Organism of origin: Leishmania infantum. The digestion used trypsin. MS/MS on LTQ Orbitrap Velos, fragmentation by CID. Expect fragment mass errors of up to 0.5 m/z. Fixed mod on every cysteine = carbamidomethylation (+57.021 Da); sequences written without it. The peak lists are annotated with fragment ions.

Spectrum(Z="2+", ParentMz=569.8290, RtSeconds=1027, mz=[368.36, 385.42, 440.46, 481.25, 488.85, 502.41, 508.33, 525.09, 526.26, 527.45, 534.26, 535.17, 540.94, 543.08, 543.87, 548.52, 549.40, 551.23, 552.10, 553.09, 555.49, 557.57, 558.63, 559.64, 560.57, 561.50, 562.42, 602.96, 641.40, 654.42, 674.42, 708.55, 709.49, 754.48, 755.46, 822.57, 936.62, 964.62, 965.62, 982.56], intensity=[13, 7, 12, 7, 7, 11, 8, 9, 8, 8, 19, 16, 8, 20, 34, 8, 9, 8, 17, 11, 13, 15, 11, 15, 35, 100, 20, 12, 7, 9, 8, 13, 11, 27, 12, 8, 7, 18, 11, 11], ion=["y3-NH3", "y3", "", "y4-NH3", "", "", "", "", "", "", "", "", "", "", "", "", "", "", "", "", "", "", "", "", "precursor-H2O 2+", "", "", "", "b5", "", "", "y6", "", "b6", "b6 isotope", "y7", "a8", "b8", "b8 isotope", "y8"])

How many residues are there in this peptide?
Number of residues: 9.

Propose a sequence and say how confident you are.
#1 RCNPILPLR - 0.99

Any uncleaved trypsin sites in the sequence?
1 in total, after R1.

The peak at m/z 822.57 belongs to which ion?
m/z 822.57 corresponds to y7, i.e. the last 7 residues (NPILPLR), charge 1+.

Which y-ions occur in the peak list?
y3, y6, y7 and y8.